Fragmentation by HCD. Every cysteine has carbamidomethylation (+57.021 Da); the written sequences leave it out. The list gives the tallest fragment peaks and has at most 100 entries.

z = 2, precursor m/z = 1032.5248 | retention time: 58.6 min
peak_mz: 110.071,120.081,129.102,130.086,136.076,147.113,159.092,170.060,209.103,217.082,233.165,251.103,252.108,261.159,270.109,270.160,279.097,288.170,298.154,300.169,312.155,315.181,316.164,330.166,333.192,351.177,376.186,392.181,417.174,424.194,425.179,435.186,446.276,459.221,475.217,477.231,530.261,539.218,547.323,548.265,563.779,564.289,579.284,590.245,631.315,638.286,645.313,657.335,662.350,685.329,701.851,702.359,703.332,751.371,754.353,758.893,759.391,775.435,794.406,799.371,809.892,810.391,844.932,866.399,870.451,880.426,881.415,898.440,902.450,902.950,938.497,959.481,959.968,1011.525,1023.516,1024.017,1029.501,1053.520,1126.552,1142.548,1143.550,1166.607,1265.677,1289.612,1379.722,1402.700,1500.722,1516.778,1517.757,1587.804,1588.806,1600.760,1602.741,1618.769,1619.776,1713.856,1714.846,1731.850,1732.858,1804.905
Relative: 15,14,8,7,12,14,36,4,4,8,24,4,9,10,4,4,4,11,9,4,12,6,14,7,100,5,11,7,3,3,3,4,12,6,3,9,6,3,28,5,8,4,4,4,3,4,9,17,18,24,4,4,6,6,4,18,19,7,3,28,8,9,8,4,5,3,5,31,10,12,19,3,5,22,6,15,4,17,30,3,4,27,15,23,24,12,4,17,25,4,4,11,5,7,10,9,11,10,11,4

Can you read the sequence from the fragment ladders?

The precursor at m/z 1032.5248, charge 2+, has a neutral mass of 2063.035 Da.

y series, read from the C-terminus, beginning at water plus a proton (19.018):
y1 147.113: +128.095 = K
y2 333.192: +186.079 = W
y3 446.276: +113.084 = L/I
y4 547.323: +101.047 = T
y5 662.350: +115.027 = D
y6 775.435: +113.085 = L/I
y7 938.497: +163.062 = Y
y8 1053.520: +115.023 = D
y9 1166.607: +113.087 = L/I
y10 1265.677: +99.070 = V
y11 1379.722: +114.045 = N
y12 1516.778: +137.056 = H
y13 1587.804: +71.026 = A
Subtracting the last y ion from MH+: 476.24 = a gap, left open

For the b series, read from the N-terminus and start from a proton (1.007):
b2 261.159: +260.152 = a gap that fits F + L/I (order open)
b3 376.186: +115.027 = D
b4 477.231: +101.045 = T
b6 685.329: +208.098 = a gap that fits A + H (order open)
b7 799.371: +114.042 = N
b8 898.440: +99.069 = V
b9 1011.525: +113.085 = L/I
b10 1126.552: +115.027 = D
b11 1289.612: +163.060 = Y
b12 1402.700: +113.088 = L/I
b14 1618.769: +216.069 = a gap that fits D + T, or E + S (order open)
b15 1731.850: +113.081 = L/I
From: last b ion; to: whole peptide (MH+ - H2O); difference: 314.18 = a gap that fits K + W (order open)

Sequence with mass gaps: <260.152>DTAHNVLDYLDTLWK. Each L may be isoleucine.

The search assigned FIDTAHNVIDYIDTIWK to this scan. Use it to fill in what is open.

260.152 Da is FI, whose residues add up to 260.152.
Total: 2063.036 Da calculated, 2063.035 Da from the precursor.

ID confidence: confident
Fragment ions: 110.071 is imm. H; 120.081 is imm. F; 129.102 is y1-18; 130.086 is y1-17; 136.076 is imm. Y; 147.113 is y1; 159.092 is imm. W; 209.103 is AH internal; 217.082 is DT internal; 233.165 is a2; 251.103 is DY-28 internal; 252.108 is HN internal; 261.159 is b2; 279.097 is DY internal; 300.169 is IW internal; 312.155 is IDT-18 internal; 315.181 is y2-18; 316.164 is y2-17; 330.166 is IDT internal; 333.192 is y2; 351.177 is HNV internal; 376.186 is b3; 392.181 is IDY internal; 424.194 is TAHN internal; 425.179 is DTAH internal; 446.276 is y3; 459.221 is b4-18; 477.231 is b4; 530.261 is b5-18; 547.323 is y4; 563.779 is b10^2; 645.313 is b11^2; 657.335 is a6; 662.350 is y5; 685.329 is b6; 701.851 is b12^2; 702.359 is b12^2+i; 758.893 is y12^2; 759.391 is y12^2+i; 775.435 is y6; 794.406 is y13^2; 799.371 is b7; 809.892 is b14^2; 810.391 is b14^2+i; 844.932 is y14^2; 870.451 is a8; 880.426 is b8-18; 881.415 is b8-17; 898.440 is b8; 902.450 is y15^2; 902.950 is y15^2+i; 938.497 is y7; 1011.525 is b9; 1023.516 is prec-18^2; 1024.017 is prec-17^2; 1053.520 is y8; 1126.552 is b10; 1166.607 is y9; 1265.677 is y10; 1289.612 is b11; 1379.722 is y11; 1402.700 is b12; 1516.778 is y12; 1587.804 is y13; 1588.806 is y13+i; 1600.760 is b14-18; 1618.769 is b14; 1619.776 is b14+i; 1713.856 is b15-18; 1714.846 is b15-18+i; 1731.850 is b15; 1732.858 is b15+i